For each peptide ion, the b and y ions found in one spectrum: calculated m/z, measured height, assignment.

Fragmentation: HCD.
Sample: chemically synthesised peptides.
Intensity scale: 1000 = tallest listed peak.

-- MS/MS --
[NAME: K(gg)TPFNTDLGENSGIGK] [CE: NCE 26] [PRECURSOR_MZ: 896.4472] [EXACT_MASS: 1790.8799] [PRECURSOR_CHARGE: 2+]
m/z	RelativeIntensity	assignment
1448.702	1000	y14
724.854	630	y14^2
344.193	500	b2
1204.580	160	y12
761.379	140	y8
874.463	130	y9
1090.537	110	y11
204.134	80	y2
775.378	80	y15^2
989.490	80	y10
588.314	40	b4
918.432	40	b7
1031.516	40	b8
1351.649	40	y13
374.240	30	y4
461.272	30	y5
702.357	30	b5
803.405	30	b6
1217.580	30	b10
1549.749	30	y15
1588.760	30	b14
704.357	20	y7
1331.623	20	b11
147.113	10	y1
1475.676	10	b13

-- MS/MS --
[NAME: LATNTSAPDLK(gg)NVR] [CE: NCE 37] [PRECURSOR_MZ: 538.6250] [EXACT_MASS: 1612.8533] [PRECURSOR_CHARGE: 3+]
m/z	RelativeIntensity	assignment
955.532	1000	y7
478.270	500	y7^2
743.452	390	y5
630.368	270	y4
388.230	250	y3
858.479	250	y6
185.128	220	b2
1113.601	220	y9
1026.569	200	y8
175.119	150	y1
1214.649	80	y10
274.187	60	y2
513.788	60	y8^2
372.230	40	y5^2
286.176	30	b3

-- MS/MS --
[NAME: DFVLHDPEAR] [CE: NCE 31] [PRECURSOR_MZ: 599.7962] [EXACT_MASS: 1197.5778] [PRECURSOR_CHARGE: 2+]
m/z	RelativeIntensity	assignment
472.251	1000	y4
263.103	670	b2
724.337	540	y6
362.171	380	b3
362.672	380	y6^2
837.421	370	y7
246.156	290	y2
587.278	280	y5
419.214	260	y7^2
468.749	160	y8^2
727.341	150	b6
936.490	90	y8
542.283	80	y9^2
612.314	70	b5
175.119	60	y1
953.436	40	b8
475.255	30	b4

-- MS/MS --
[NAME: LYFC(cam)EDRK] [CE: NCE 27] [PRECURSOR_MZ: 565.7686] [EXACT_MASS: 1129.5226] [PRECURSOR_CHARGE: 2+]
m/z	RelativeIntensity	assignment
854.383	1000	y6
427.695	760	y6^2
509.227	530	y7^2
277.155	440	b2
707.314	420	y5
303.214	190	y2
547.283	120	y4
1017.446	120	y7
418.241	60	y3
424.223	50	b3
354.161	40	y5^2
828.323	40	b6
147.113	30	y1
984.424	30	b7
584.254	10	b4

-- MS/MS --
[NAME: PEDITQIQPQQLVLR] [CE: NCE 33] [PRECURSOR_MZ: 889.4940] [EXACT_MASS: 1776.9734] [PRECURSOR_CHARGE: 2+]
m/z	RelativeIntensity	assignment
342.130	1000	b3
853.525	660	y7
981.584	380	y8
455.214	270	b4
227.103	230	b2
1094.668	180	y9
684.320	170	b6
175.119	160	y1
1323.774	140	y11
776.446	130	y13^2
288.203	100	y2
556.261	100	b5
1222.727	100	y10
387.271	70	y3
797.404	70	b7
500.355	60	y4
628.414	30	y5
756.473	20	y6
925.463	20	b8
1278.632	20	b11
1551.885	20	y13
1436.858	10	y12

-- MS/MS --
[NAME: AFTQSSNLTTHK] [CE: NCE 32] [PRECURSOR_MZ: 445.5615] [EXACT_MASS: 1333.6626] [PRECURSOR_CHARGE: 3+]
m/z	RelativeIntensity	assignment
486.267	1000	y4
887.458	940	y8
284.172	630	y2
219.113	550	b2
385.219	500	y3
599.351	330	y5
147.113	290	y1
800.426	280	y7
713.394	210	y6
558.786	190	y10^2
444.233	140	y8^2
508.262	80	y9^2
320.160	70	b3
243.637	60	y4^2
300.179	50	y5^2
400.717	50	y7^2
357.201	40	y6^2
1015.517	30	y9
535.251	20	b5
632.320	20	y11^2